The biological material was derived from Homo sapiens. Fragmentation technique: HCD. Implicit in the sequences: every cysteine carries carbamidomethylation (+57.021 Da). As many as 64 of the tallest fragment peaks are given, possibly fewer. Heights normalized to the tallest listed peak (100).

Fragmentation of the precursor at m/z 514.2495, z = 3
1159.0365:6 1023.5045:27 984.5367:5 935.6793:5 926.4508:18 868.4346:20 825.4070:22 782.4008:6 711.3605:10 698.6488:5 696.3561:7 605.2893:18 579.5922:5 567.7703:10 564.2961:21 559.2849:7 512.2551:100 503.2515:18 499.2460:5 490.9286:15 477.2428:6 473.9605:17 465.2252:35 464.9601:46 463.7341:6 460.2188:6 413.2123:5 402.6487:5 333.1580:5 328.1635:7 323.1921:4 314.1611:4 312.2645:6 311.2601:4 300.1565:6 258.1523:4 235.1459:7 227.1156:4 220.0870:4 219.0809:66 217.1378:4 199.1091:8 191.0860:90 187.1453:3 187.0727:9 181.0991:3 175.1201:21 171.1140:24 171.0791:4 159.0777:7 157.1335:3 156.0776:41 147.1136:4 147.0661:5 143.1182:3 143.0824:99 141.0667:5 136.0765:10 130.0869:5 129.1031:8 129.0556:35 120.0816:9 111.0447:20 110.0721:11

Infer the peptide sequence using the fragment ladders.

Precursor: m/z 514.2495; charge: 3+; neutral mass: 1539.727 Da.

Reading from the C-terminal end, the y series starts at water plus a proton (19.018):
y1 156.0776: +137.0598 = H
y2 227.1156: +71.0380 = A
y3 328.1635: +101.0479 = T
y4 465.2252: +137.0617 = H
y5 564.2961: +99.0709 = V
y6 711.3605: +147.0644 = F
y7 825.4070: +114.0465 = N
y8 926.4508: +101.0438 = T
y9 1023.5045: +97.0537 = P
From the last y ion up to MH+: 517.23 = an unassigned stretch

Putting the steps together: [gap 517.23]PTNFVHTAH. This is not a full sequence.

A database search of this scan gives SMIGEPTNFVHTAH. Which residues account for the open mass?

- SMIGE: calculated 517.221, observed 517.23
Total: 1539.714 Da calculated, 1539.727 Da from the precursor.

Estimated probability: 99%
Ions assigned: 110.0721 (H immonium); 120.0816 (F immonium); 143.1182 (IG-CO internal); 156.0776 (y1); 159.0777 (GE-CO internal); 171.1140 (IG internal); 181.0991 (PT-H2O internal); 187.0727 (GE internal); 191.0860 (a2); 199.1091 (PT internal); 219.0809 (b2); 220.0870 (b2 M+1); 227.1156 (y2); 300.1565 (IGE internal); 328.1635 (y3); 413.2123 (y7++); 460.2188 (PTNF internal); 463.7341 (y8++); 465.2252 (y4); 503.2515 (y9-H2O++); 512.2551 (y9++); 564.2961 (y5); 567.7703 (y10-H2O++); 605.2893 (y11++); 711.3605 (y6); 825.4070 (y7); 926.4508 (y8); 1023.5045 (y9)